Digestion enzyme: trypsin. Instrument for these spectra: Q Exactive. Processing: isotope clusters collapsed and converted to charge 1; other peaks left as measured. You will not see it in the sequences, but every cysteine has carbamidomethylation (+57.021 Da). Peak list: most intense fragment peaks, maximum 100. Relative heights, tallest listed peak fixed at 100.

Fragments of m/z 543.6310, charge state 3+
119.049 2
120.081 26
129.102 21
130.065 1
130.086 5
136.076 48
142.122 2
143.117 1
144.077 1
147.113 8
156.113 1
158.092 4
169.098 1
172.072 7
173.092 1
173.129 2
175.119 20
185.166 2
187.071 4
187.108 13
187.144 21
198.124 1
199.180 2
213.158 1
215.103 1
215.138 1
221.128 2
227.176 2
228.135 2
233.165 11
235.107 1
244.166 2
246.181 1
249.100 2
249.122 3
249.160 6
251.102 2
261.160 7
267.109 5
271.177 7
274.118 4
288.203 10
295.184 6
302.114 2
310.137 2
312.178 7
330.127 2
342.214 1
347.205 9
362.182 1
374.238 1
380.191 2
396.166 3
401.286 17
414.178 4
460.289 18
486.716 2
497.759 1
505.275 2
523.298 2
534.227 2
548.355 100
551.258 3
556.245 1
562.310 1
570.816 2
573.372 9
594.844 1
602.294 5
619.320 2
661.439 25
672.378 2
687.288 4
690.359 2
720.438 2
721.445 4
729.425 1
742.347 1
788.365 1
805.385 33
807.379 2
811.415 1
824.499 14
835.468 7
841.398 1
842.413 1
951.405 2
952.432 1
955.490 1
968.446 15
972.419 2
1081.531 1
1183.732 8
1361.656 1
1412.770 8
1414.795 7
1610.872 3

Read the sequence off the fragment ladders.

The precursor's neutral mass is 1627.871 Da, given m/z 543.6310 and charge 3+.

y series read C-terminus first; origin at water plus a proton (19.018):
y1 175.119: +156.101 = R
y2 288.203: +113.084 = L/I
y3 401.286: +113.083 = L/I
y4 548.355: +147.069 = F
y5 661.439: +113.084 = L/I
y6 824.499: +163.060 = Y
Taking the last y ion from MH+ leaves 804.38 = a gap, not read here

b ions: N-terminus first, starting mass one proton (1.007):
b(n) 342.214: +341.207 = a gap, not read here
b(n) 505.275: +163.061 = Y
b(n) 619.320: +114.045 = N
b(n) 690.359: +71.039 = A
b(n) 805.385: +115.026 = D
b(n) 968.446: +163.061 = Y
b(n) 1081.531: +113.085 = L/I

Together the steps give <gap 341.207>YNADYLFLLR, with each open stretch written as its mass. L = Leu or Ile.

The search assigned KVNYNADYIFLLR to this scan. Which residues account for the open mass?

Gap 341.207 -> KVN (341.206)
Whole peptide: calculated 1627.872 Da, measured 1627.871.

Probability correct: 99%
Ions assigned: 120.081 -> imm. F | 136.076 -> imm. Y | 158.092 -> y(1)-NH3 | 175.119 -> y(1) | 187.071 -> int. AD | 199.180 -> int. LL-CO | 227.176 -> int. LL | 233.165 -> int. IF-CO | 261.160 -> int. IF | 271.177 -> y(2)-NH3 | 288.203 -> y(2) | 342.214 -> b(3) | 401.286 -> y(3) | 505.275 -> b(4) | 548.355 -> y(4) | 602.294 -> b(5)-NH3 | 619.320 -> b(5) | 661.439 -> y(5) | 690.359 -> b(6) | 805.385 -> b(7) | 824.499 -> y(6) | 968.446 -> b(8) | 1081.531 -> b(9)